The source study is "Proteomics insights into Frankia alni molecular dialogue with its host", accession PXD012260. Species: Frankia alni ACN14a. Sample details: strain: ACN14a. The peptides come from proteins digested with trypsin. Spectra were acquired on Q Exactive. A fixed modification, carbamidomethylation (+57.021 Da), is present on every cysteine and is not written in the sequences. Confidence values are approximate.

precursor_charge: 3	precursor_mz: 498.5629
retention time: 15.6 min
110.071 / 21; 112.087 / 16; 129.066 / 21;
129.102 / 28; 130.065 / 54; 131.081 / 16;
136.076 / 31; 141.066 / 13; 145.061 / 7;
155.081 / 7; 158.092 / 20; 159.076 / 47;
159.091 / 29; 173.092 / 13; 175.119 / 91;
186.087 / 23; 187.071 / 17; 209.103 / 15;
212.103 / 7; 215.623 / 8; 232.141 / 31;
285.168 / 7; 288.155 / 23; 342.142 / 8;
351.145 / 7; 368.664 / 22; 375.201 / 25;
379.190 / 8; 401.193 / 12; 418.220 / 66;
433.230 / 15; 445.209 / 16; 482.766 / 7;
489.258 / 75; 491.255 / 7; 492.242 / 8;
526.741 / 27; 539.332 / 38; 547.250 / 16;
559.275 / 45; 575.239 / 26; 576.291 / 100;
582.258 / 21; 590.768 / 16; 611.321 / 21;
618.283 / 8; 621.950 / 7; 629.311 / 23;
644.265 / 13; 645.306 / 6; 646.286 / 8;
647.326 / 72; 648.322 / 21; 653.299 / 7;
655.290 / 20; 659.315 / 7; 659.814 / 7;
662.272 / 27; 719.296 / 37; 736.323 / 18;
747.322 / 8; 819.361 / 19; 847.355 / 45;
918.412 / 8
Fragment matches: 112.087 is imm(R-NH3); 131.081 is internal-AS-CO; 141.066 is internal-AS-H2O; 145.061 is internal-SG; 158.092 is y1-NH3; 159.076 is internal-AS; 159.091 is imm(W); 175.119 is y1; 186.087 is internal-GQ; 232.141 is y2; 342.142 is b3-NH3; 351.145 is b7-H2O²⁺; 379.190 is y7-H2O²⁺; 401.193 is y3-NH3; 418.220 is y3; 489.258 is y4; 547.250 is a5; 575.239 is b5; 576.291 is y5; 629.311 is y6-H2O; 644.265 is b6-H2O; 647.326 is y6; 662.272 is b6; 719.296 is b7; 819.361 is a8; 847.355 is b8
Proposed peptide: SDRSESGQASAWGR (confident)
Modified residues: none
Calculated monoisotopic mass: 1492.6655 Da
Intensity explained: 57%
Backbone bonds with an ion: 9 of 13
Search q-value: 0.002
Taxon: Frankia alni
Stretches of unproven order: S1-E5